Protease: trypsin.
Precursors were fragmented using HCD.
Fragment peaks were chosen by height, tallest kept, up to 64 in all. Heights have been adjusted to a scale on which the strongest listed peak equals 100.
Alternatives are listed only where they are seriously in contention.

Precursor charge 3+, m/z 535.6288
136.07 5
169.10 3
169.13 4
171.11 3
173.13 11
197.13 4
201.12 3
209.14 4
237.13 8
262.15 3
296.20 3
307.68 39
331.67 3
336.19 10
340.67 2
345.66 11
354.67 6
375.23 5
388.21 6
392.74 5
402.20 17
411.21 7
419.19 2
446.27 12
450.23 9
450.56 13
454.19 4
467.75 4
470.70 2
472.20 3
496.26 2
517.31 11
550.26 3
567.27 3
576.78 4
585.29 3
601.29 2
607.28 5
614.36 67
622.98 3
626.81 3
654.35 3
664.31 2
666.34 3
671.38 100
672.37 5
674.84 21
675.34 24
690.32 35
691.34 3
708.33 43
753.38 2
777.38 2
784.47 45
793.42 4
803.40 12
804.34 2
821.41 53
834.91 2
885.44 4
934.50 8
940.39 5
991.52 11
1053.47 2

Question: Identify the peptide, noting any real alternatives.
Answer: HVPTDGTILGPAALSR 99%

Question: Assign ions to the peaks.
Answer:
m/z 169.10: PA internal
m/z 169.13: VP-CO internal
m/z 171.11: LG internal
m/z 173.13: LS-CO internal
m/z 197.13: VP internal
m/z 201.12: LS internal
m/z 209.14: a2
m/z 237.13: b2
m/z 262.15: y2
m/z 307.68: y6^2
m/z 336.19: y7^2
m/z 345.66: b7-H2O^2
m/z 354.67: b7^2
m/z 375.23: y3
m/z 392.74: y8^2
m/z 402.20: b8-H2O^2
m/z 411.21: b8^2
m/z 446.27: y4
m/z 467.75: b9^2
m/z 472.20: PTDGT internal
m/z 496.26: b10^2
m/z 517.31: y5
m/z 550.26: b5
m/z 585.29: PTDGTI internal
m/z 607.28: b6
m/z 614.36: y6
m/z 671.38: y7
m/z 672.37: b14^2
m/z 690.32: b7-H2O
m/z 708.33: b7
m/z 784.47: y8
m/z 793.42: a8
m/z 803.40: b8-H2O
m/z 821.41: b8
m/z 934.50: b9
m/z 991.52: b10